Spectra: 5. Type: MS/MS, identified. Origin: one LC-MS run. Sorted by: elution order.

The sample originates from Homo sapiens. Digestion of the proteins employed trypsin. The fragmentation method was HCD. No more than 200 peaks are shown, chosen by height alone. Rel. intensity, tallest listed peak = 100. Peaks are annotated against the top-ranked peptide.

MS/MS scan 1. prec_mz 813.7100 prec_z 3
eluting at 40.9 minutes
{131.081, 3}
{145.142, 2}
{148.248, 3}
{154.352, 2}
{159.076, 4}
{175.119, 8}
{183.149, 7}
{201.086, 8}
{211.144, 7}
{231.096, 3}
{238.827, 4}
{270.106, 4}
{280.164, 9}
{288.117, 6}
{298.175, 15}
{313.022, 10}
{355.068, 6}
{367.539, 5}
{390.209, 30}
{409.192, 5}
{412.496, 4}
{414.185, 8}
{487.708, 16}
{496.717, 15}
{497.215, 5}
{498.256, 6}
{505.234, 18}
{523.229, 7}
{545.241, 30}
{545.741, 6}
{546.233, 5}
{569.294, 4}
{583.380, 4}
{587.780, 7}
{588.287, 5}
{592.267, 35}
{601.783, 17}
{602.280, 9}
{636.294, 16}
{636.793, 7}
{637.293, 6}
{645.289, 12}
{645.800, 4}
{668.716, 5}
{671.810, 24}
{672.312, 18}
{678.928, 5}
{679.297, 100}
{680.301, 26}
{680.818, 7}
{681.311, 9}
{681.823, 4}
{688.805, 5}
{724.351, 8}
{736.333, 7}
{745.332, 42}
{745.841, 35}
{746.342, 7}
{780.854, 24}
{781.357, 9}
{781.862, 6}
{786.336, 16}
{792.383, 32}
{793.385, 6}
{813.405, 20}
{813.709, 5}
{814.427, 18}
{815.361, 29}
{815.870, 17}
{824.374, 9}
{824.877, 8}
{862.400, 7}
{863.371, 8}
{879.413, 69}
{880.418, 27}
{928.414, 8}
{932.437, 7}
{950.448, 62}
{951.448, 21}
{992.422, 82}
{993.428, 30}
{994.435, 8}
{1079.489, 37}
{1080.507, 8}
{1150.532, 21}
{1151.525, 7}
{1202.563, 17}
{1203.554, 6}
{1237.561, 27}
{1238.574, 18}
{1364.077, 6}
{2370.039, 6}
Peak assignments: internal SA-28 at 131.081, internal SA at 159.076, y1 at 175.119, internal PL-28 at 183.149, internal AE at 201.086, internal PL at 211.144, internal TE at 231.096, internal SAE-18 at 270.106, internal PLS-18 at 280.164, internal SAE at 288.117, internal PLS at 298.175, y3 at 390.209, b8-18(2+) at 487.708, b8(2+) at 496.717, b8(2+) 13C at 497.215, internal PLSAE at 498.256, y4 at 505.234, b9(2+) at 545.241, b9(2+) 13C at 545.741, internal PLSAEA at 569.294, y5 at 592.267, b10(2+) at 601.783, b10(2+) 13C at 602.280, b11-18(2+) at 636.294, b11-18(2+) 13C at 636.793, b11-18(2+) 13C2 at 637.293, b11(2+) at 645.289, b12-18(2+) at 671.810, b12-18(2+) 13C at 672.312, y6 at 679.297, y6 13C at 680.301, b12(2+) at 680.818, y14(2+) at 724.351, b13-18(2+) at 736.333, b13(2+) at 745.332, b14(2+) at 780.854, b14(2+) 13C at 781.357, b14(2+) 13C2 at 781.862, y7 at 792.383, y7 13C at 793.385, parent(3+) at 813.709, b15-18(2+) at 815.361, b15(2+) at 824.374, b15(2+) 13C at 824.877, b7 at 863.371, y8 at 879.413, y8 13C at 880.418, y9-18 at 932.437, y9 at 950.448, y9 13C at 951.448, b8 at 992.422, b8 13C at 993.428, b8 13C2 at 994.435, y10 at 1079.489, y11 at 1150.532, b10 at 1202.563, y12 at 1237.561, y12 13C at 1238.574
Assignment: RHSFM[Oxidation]STEPLSAEASLSSDSQR
Estimated confidence: secure
Other contenders: none found

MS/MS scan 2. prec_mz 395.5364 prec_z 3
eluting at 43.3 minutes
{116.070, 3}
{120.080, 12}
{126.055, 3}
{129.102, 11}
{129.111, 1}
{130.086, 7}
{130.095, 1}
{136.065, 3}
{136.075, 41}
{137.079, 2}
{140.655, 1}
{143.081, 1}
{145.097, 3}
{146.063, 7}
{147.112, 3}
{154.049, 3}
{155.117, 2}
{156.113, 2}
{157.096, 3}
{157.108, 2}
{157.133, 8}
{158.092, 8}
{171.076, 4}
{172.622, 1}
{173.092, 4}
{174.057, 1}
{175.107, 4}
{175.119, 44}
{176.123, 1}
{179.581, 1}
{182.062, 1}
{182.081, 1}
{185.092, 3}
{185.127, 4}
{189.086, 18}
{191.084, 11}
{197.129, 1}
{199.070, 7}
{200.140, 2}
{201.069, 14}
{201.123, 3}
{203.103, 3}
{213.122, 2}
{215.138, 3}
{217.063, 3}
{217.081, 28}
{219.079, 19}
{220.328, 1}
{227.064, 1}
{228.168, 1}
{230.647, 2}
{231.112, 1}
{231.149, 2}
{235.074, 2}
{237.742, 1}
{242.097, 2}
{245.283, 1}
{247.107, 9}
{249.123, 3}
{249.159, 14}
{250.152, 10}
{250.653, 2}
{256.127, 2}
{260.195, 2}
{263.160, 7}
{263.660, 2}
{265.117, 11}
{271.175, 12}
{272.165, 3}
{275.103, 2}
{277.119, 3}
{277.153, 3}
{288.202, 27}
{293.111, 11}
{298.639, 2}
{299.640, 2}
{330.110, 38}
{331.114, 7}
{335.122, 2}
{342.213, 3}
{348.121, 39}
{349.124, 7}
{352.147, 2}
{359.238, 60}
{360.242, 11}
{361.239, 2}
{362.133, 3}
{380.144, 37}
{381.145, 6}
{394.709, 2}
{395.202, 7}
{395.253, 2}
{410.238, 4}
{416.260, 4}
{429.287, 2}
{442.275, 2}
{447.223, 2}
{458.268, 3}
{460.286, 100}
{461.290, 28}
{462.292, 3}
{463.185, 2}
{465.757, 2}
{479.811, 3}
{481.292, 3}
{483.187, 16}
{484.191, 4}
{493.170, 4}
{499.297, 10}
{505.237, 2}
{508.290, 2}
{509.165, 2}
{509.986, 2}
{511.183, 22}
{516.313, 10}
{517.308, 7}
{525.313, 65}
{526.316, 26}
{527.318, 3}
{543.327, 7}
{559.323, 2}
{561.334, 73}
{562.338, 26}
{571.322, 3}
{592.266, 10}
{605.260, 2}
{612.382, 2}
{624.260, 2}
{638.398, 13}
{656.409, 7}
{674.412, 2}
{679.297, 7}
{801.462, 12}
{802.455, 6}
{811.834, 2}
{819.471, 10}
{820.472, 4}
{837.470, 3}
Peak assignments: imm Y at 136.075, imm Y 13C at 137.079, internal TA-28 at 145.097, y1-18 at 157.108, internal AL-28 at 157.133, y1-17 at 158.092, internal TA at 173.092, internal TT-28 at 175.107, y1 at 175.119, y1 13C at 176.123, internal TT-18 at 185.092, internal AL at 185.127, internal SE-28 at 189.086, a2 at 191.084, internal IT-18 at 197.129, internal SE-18 at 199.070, b2-18 at 201.069, internal TT at 203.103, internal IT at 215.138, internal SE at 217.081, b2 at 219.079, y4(2+) at 230.647, internal YI-28 at 249.159, internal EY-28 at 265.117, y2-17 at 271.175, y5-18(2+) at 272.165, internal EY-18 at 275.103, internal YI at 277.153, y2 at 288.202, internal EY at 293.111, b3-18 at 330.110, b3-18 13C at 331.114, y3-17 at 342.213, b3 at 348.121, b3 13C at 349.124, y3 at 359.238, y3 13C at 360.242, internal SEY-18 at 362.133, internal SEY at 380.144, internal SEY 13C at 381.145, y7-18(2+) at 410.238, y4-18 at 442.275, y4 at 460.286, y4 13C at 461.290, y4 13C2 at 462.292, a4 at 483.187, a4 13C at 484.191, b4-18 at 493.170, b4 at 511.183, y5-18 at 543.327, y5 at 561.334, y5 13C at 562.338, b5 at 624.260, y6-18 at 656.409, y6 at 674.412, y7-18 at 819.471, y7-18 13C at 820.472, y7 at 837.470
Assignment: MSEYITTALR
Estimated confidence: secure
Other contenders: none found

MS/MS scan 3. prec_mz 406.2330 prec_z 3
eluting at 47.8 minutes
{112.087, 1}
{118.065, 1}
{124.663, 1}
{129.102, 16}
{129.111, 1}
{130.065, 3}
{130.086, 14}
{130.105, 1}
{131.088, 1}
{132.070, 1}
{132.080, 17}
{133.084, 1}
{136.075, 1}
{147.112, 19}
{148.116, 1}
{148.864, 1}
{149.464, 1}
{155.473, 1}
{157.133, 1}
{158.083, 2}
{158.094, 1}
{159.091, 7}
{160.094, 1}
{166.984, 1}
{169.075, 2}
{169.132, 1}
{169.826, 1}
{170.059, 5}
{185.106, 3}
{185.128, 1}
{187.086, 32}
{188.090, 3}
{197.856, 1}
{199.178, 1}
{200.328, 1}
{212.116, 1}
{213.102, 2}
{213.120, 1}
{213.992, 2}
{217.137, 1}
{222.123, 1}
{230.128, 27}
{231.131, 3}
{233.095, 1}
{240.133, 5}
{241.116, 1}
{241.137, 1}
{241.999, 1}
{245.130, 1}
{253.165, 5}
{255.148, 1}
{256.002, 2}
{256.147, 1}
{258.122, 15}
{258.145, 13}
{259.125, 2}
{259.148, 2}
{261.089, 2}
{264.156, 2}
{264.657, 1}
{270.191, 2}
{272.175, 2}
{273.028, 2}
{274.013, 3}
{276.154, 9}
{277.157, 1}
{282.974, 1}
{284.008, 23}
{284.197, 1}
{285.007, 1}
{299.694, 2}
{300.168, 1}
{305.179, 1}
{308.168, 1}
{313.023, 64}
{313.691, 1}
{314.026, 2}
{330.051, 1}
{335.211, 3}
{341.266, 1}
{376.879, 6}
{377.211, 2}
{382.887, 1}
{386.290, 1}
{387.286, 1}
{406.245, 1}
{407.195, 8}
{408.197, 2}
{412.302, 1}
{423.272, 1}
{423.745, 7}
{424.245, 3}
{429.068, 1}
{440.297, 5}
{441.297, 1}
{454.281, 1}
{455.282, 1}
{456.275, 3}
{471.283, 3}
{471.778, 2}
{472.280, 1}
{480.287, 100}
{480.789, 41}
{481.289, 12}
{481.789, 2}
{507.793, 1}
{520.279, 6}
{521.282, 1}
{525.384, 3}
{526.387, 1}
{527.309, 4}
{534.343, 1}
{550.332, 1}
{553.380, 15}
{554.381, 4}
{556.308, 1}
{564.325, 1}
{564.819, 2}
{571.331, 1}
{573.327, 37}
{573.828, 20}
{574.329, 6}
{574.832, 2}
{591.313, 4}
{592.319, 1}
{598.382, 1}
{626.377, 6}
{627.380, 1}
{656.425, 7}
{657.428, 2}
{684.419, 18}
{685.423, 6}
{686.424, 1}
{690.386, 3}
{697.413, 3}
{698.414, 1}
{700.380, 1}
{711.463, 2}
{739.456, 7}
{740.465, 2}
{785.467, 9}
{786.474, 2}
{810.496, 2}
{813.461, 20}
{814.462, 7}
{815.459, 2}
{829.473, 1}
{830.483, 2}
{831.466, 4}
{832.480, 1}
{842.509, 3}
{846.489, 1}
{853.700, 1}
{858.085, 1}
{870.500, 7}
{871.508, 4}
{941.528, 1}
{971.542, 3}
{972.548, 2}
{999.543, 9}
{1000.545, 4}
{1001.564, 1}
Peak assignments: imm R-17 at 112.087, y1-18 at 129.102, y1-17 at 130.086, y1-17 13C at 131.088, y1 at 147.112, y1 13C at 148.116, internal AL-28 at 157.133, imm W at 159.091, imm W 13C at 160.094, internal AL at 185.128, internal LM-28 at 217.137, a2 at 230.128, a2 13C at 231.131, internal ME-28 at 233.095, internal LM at 245.130, b4-18(2+) at 255.148, b2 at 258.122, y2-18 at 258.145, b2 13C at 259.125, y2-18 13C at 259.148, internal ME at 261.089, b4(2+) at 264.156, b4(2+) 13C at 264.657, internal IR at 270.191, internal WI-28 at 272.175, y2 at 276.154, y2 13C at 277.157, internal VAL at 284.197, internal WI at 300.168, b5-17(2+) at 305.179, b5(2+) at 313.691, y7(2+) at 423.745, y7(2+) 13C at 424.245, internal IRVA at 440.297, internal IRVA 13C at 441.297, y8-18(2+) at 471.283, y8-17(2+) at 471.778, y8-17(2+) 13C at 472.280, y8(2+) at 480.287, y8(2+) 13C at 480.789, y8(2+) 13C2 at 481.289, y8(2+) 13C3 at 481.789, y4 at 520.279, y4 13C at 521.282, b4 at 527.309, y9-18(2+) at 564.325, y9-17(2+) at 564.819, y9(2+) at 573.327, y9(2+) 13C at 573.828, y9(2+) 13C2 at 574.329, y9(2+) 13C3 at 574.832, y5 at 591.313, y5 13C at 592.319, a5 at 598.382, b5 at 626.377, b5 13C at 627.380, y6 at 690.386, b6 at 697.413, b6 13C at 698.414, b7 at 810.496, y7 at 846.489, b8 at 941.528
Assignment: AWIRVALMEK
Estimated confidence: secure
Other contenders: none found

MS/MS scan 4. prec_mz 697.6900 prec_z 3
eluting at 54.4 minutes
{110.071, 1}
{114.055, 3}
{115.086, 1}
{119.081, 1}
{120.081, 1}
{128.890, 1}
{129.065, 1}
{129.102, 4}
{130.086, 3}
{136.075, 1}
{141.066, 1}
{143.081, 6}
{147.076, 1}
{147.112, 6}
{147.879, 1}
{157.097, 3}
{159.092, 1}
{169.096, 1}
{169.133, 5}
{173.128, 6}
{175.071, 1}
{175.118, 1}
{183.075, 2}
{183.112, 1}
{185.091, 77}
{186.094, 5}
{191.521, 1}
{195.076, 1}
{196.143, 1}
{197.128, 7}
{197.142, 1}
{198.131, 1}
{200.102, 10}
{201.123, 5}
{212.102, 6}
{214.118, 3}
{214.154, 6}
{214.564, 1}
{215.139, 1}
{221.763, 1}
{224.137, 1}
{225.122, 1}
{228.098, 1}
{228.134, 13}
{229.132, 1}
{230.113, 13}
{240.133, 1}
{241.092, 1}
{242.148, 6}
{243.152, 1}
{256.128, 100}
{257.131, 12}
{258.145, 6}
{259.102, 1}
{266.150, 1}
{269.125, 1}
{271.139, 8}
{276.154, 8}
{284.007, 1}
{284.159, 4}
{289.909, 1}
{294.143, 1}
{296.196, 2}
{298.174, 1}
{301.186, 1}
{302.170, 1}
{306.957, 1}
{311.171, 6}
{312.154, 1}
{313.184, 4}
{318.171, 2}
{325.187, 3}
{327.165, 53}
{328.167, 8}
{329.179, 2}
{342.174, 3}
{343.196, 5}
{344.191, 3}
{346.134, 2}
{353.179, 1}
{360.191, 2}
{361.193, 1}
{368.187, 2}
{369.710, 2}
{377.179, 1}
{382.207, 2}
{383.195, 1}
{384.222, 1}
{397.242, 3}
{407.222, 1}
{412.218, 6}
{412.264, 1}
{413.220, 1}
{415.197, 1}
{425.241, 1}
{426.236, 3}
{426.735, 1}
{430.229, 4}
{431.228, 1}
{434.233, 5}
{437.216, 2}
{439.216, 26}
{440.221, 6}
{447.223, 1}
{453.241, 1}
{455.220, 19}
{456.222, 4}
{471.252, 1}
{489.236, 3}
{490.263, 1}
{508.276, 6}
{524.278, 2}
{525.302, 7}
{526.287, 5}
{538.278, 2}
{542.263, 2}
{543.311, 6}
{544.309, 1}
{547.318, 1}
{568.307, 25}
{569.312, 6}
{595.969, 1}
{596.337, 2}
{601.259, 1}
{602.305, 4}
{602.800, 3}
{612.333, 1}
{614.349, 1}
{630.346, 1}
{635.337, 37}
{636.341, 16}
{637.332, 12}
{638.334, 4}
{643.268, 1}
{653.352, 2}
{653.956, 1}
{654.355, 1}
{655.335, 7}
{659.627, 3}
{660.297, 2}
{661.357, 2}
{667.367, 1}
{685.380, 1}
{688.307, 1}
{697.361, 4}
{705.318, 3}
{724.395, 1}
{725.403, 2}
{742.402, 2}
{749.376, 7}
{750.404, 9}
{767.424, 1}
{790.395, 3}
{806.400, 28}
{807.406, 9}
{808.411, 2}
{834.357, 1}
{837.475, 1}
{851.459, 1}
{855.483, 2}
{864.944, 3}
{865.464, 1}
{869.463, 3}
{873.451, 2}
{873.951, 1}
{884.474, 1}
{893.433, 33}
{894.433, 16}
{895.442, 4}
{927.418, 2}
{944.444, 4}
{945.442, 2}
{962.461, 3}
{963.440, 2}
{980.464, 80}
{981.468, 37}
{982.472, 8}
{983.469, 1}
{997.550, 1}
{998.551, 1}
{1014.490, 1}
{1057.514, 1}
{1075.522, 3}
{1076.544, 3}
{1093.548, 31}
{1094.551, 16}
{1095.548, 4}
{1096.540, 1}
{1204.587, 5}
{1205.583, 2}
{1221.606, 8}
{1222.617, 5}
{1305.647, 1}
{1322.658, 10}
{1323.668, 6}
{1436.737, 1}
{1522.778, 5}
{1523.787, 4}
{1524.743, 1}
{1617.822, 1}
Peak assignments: y1-18 at 129.102, y1-17 at 130.086, imm Y at 136.075, y1 at 147.112, internal AAA at 214.118, a3 at 229.132, internal SGN-18 at 241.092, y2-18 at 258.145, internal SGN at 259.102, internal GNP at 269.125, internal AAQ at 271.139, y2 at 276.154, internal SLT-18 at 284.159, internal SLT at 302.170, internal NPV at 311.171, internal AQL at 313.184, y5(2+) at 318.171, internal LTQ-18 at 325.187, internal QLS at 329.179, internal AAAQ at 342.174, internal LTQ at 343.196, internal SSGN at 346.134, internal PVY at 360.191, internal AAQL at 384.222, internal SLTQ at 430.229, y3 at 439.216, y3 13C at 440.221, y8(2+) at 447.223, internal PVYE at 489.236, y4 at 538.278, y11-18(2+) at 602.305, y11-17(2+) at 602.800, y5 at 635.337, y5 13C at 636.341, y6 at 749.376, y7 at 806.400, y7 13C at 807.406, y7 13C2 at 808.411, y16-18(2+) at 873.451, y16-18(2+) 13C at 873.951, y8 at 893.433, y8 13C at 894.433, y8 13C2 at 895.442, y9-18 at 962.461, y9-17 at 963.440, y9 at 980.464, y9 13C at 981.468, y9 13C2 at 982.472, y9 13C3 at 983.469, y10 at 1093.548, y10 13C at 1094.551, y10 13C2 at 1095.548, y11-17 at 1204.587, y11-17 13C at 1205.583, y11 at 1221.606, y11 13C at 1222.617, y12 at 1322.658, y12 13C at 1323.668, y14 at 1522.778, y14 13C at 1523.787
Assignment: [Carbamyl]-AAAAQLSLTQLSSGNPVYEK
Estimated confidence: probable
Other contenders: none found

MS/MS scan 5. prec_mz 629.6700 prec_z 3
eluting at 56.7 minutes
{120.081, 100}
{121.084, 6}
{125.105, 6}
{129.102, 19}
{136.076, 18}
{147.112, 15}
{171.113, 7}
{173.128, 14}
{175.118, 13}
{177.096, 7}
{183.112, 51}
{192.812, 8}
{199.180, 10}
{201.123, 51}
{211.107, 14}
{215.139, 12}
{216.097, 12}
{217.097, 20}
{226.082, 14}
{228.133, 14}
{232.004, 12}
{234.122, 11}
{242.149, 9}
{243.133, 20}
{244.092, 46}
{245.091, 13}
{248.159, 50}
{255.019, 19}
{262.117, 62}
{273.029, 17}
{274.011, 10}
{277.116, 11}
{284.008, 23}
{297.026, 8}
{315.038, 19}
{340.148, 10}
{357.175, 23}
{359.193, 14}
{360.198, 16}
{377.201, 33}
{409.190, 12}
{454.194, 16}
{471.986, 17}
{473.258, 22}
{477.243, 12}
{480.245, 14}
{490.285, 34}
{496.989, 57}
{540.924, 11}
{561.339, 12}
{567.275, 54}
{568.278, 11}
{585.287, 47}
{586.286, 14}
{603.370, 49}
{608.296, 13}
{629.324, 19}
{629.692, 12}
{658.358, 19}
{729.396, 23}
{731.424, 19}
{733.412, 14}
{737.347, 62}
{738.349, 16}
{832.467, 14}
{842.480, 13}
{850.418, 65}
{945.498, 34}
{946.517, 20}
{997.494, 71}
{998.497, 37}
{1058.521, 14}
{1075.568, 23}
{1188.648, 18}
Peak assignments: y1-18 at 129.102, y1 at 147.112, a2 at 201.123, b2-18 at 211.107, y2 at 248.159, b3-18 at 340.148, internal ENL at 357.175, y3-18 at 359.193, y3 at 377.201, b4-18 at 454.194, y4-17 at 473.258, y4 at 490.285, b5-18 at 567.275, b5-18 13C at 568.278, b5 at 585.287, b5 13C at 586.286, y5 at 603.370, y6 at 731.424, y7 at 832.467, y8 at 946.517, y9-17 at 1058.521, y9 at 1075.568, y10 at 1188.648
Assignment: EVENLILENTQLLETK with an M+1 precursor
Estimated confidence: probable
Other contenders: none found